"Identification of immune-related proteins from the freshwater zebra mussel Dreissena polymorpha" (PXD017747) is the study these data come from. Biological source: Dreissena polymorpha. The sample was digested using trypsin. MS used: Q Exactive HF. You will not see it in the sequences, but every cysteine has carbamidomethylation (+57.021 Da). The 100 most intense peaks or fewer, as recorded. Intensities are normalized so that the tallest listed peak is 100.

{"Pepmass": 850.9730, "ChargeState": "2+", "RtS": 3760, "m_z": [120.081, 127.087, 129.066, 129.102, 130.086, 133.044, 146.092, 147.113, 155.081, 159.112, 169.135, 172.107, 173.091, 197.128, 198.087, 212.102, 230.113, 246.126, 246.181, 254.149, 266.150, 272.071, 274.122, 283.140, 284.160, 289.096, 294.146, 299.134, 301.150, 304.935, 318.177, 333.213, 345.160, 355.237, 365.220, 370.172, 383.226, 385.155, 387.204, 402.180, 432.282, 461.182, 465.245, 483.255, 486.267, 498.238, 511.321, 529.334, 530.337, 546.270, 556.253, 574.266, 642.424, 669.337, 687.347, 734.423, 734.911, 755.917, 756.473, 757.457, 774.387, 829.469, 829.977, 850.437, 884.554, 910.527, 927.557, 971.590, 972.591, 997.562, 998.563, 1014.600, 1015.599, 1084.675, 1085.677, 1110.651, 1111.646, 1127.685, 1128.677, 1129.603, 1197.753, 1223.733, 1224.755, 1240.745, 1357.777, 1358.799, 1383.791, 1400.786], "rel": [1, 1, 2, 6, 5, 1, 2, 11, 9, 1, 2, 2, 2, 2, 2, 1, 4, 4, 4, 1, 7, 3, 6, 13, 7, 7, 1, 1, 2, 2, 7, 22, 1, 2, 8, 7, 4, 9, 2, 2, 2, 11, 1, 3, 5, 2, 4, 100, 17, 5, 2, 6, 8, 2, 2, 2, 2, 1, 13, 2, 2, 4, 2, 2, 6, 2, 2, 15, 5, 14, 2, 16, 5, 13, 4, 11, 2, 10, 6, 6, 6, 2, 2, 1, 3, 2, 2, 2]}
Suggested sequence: ATQCLLSK(carb)NIPVSVK
Chance of being right: 0.90
PTMs: carbamylation on K8 | Molecular formula: C73H129N21O23S | Calculated monoisotopic mass: 1699.9291 Da | Precursor mass error: +1.4 ppm | Backbone bonds with an ion: 13 of 14 | Protein's organism: Dreissena polymorpha | Precursor neutral mass: 1699.931 Da
Ions assigned:
m/z 147.113: y1 +K
m/z 246.181: y2 +V
m/z 333.213: y3 +S
m/z 432.282: y4 +V
m/z 529.334: y5 +P
m/z 642.424: y6 +I
m/z 756.473: y7 +N
m/z 927.557: y8 +K(carb)
m/z 1014.600: y9 +S
m/z 1127.685: y10 +L
m/z 1240.745: y11 +L
m/z 1400.786: y12 +C
m/z 173.091: b2 +AT
m/z 301.150: b3 +Q
m/z 461.182: b4 +C
m/z 574.266: b5 +L
m/z 687.347: b6 +L
m/z 774.387: b7 +S
m/z 129.102: y1-H2O
m/z 130.086: y1-NH3
m/z 511.321: y5-H2O
m/z 910.527: y8-NH3
m/z 997.562: y9-NH3
m/z 1110.651: y10-NH3
m/z 1223.733: y11-NH3
m/z 1383.791: y12-NH3
m/z 755.917: y13-H2O++
m/z 155.081: b2-H2O
m/z 283.140: b3-H2O
m/z 556.253: b5-H2O
m/z 669.337: b6-H2O
m/z 546.270: a5
m/z 169.135: internal-PV-CO
m/z 197.128: internal-PV
m/z 212.102: internal-TQ-H2O
m/z 230.113: internal-TQ
m/z 246.126: internal-CL-CO
m/z 266.150: internal-PVS-H2O
m/z 274.122: internal-CL
m/z 284.160: internal-PVS
m/z 289.096: internal-QC
m/z 383.226: internal-PVSV
m/z 387.204: internal-CLL
m/z 402.180: internal-QCL
m/z 486.267: internal-LSK(carb)N
m/z 133.044: Imm-C(cam)
m/z 530.337: y5 iso1
m/z 998.563: y9-NH3 iso1
m/z 1015.599: y9 iso1
m/z 1111.646: y10-NH3 iso1